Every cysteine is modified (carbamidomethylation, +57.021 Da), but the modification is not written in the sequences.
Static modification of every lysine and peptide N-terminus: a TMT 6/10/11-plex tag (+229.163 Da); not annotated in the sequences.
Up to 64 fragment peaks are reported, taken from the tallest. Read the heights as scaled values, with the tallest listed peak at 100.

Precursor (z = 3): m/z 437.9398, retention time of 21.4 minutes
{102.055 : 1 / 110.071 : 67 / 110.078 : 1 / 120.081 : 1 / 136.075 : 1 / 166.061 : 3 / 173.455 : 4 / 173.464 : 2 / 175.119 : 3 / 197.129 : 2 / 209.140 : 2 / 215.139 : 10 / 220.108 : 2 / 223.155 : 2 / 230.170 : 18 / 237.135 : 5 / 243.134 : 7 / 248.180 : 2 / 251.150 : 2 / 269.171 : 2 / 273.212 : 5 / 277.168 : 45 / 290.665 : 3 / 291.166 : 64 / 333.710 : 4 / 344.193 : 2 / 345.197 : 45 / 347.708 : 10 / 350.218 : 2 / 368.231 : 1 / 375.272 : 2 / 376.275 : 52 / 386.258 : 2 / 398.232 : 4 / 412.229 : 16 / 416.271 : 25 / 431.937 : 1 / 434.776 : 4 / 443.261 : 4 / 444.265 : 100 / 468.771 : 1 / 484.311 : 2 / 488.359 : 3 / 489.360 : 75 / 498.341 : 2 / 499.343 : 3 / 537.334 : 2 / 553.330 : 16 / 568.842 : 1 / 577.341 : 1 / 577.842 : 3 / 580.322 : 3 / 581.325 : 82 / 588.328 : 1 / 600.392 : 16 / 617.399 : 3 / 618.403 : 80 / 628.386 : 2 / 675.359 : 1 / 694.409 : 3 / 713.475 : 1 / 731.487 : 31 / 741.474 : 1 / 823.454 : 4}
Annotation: y1 (376.275) | y2 (489.360) | y3 (618.403) | y4 (731.487) | y5++ (434.776) | y6++ (484.311) | b1 (345.197) | b2 (444.265) | b3 (581.325) | b3++ (291.166) | b4 (694.409) | b4++ (347.708) | b5 (823.454) | b5++ (412.229) | b6++ (468.771) | y3-H2O (600.392) | y4-H2O (713.475) | a2 (416.271) | a3 (553.330) | parent-H2O+++ (431.937) | int(VH-CO) (209.140) | int(LE-CO) (215.139) | int(HL-CO) (223.155) | int(VH) (237.135) | int(LE) (243.134) | int(HL) (251.150) | int(VHL) (350.218) | immonium E (102.055) | immonium H (110.071) | intact tag (230.170)
Top candidate: DVHLELK
Match probability: 0.99
Other possibilities: -
Modified residues: only the fixed ones
Theoretical neutral mass: 1310.7964 Da
Precursor error: +0.9 ppm
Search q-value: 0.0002
Measured neutral mass: 1310.798 Da
Order not fixed by the main ion series: none

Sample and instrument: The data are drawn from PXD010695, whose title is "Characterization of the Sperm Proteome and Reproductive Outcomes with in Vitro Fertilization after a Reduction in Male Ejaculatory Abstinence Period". The sample was obtained from Homo sapiens. The sample: material: sperm from semen; clinical group: normal. The peptides come from proteins digested with trypsin. MS/MS on Orbitrap Fusion, fragmentation by HCD.